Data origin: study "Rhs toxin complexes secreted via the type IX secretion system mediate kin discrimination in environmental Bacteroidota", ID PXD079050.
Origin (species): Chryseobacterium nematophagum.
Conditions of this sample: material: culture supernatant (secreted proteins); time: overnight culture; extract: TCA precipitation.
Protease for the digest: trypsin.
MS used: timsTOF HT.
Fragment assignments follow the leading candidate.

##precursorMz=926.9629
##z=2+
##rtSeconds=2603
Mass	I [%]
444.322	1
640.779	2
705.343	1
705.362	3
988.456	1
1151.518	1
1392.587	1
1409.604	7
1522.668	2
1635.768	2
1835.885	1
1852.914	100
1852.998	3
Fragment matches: 444.322: y4, 640.779: b10^2, 705.362: y11^2, 988.456: b8, 1151.518: b9, 1392.587: b11-NH3, 1409.604: b11, 1522.668: b12, 1635.768: b13, 1852.914: precursor
Top hit: TLNDMRQEYEQ[+0.9840]LIAK, probability 98%
Modified residues: deamidation on Q11
Molecular formula: C79H129N21O28S
Calculated mass: 1851.9037 Da
Precursor mass error: +4.1 ppm
Share of listed intensity explained: 96%
Bond coverage: 7 of 14
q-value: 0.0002
Protein: Keratin, type I cytoskeletal 9 (KRT9, P35527)
Residues: 322-336
Species: Homo sapiens
Observed mass: 1851.911 Da